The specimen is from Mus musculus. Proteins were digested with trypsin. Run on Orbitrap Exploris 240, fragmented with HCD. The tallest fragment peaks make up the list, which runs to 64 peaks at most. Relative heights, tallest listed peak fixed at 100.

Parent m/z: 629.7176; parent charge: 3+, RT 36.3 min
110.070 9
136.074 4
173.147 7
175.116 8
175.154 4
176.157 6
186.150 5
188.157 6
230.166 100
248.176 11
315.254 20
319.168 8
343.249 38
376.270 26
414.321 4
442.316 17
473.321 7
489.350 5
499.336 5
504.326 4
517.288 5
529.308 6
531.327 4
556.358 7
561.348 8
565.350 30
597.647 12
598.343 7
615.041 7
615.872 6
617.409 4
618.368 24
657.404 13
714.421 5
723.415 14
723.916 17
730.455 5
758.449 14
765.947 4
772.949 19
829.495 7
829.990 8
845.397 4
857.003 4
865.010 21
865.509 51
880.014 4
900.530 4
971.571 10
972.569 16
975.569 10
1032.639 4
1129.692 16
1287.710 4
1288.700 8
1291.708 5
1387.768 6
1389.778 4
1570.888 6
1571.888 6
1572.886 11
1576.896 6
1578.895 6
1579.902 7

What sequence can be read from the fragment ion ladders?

At charge 3+, a precursor m/z of 629.7176 gives a neutral mass of 1886.131 Da.

y series, read from the C-terminus, beginning at water plus a proton (19.018):
y1 376.270: +357.252 = K(+229.16)
y2 504.326: +128.056 = Q
y3 561.348: +57.022 = G
y4 618.368: +57.020 = G
y6 1032.639: +414.271 = a gap that may be G + K(+229.16) (this step gives no order)
y7 1129.692: +97.053 = P
Step from the last y ion to MH+: 757.45 = a gap that this step does not resolve

Take a proton (1.007) as the start and read the b series from the N-terminus:
b1 343.249: +342.242 = L/I with the terminal +229.16
b2 442.316: +99.067 = V
b3 499.336: +57.020 = G
b4 556.358: +57.022 = G
b5 657.404: +101.046 = T
b6 758.449: +101.045 = T

Result: (tmt)-LVGGTTP[gap 414.271]GGQK(tmt), incomplete where a mass is shown. I and L are not distinguished.

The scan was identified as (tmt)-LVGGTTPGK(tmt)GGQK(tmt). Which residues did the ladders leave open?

GK(tmt) weighs 414.279, for the gap of 414.271.
The whole peptide comes to 1886.156 Da, against 1886.131 measured.

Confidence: 99%
Assignments: 230.166: intact tag, 315.254: a1, 343.249: b1, 376.270: y1, 414.321: a2, 442.316: b2, 499.336: b3, 504.326: y2, 556.358: b4, 561.348: y3, 565.350: y7++, 615.872: y8++, 618.368: y4, 657.404: b5, 723.415: y11++, 723.916: y11++ isotope, 730.455: a6, 758.449: b6, 772.949: y12++, 1032.639: y6, 1129.692: y7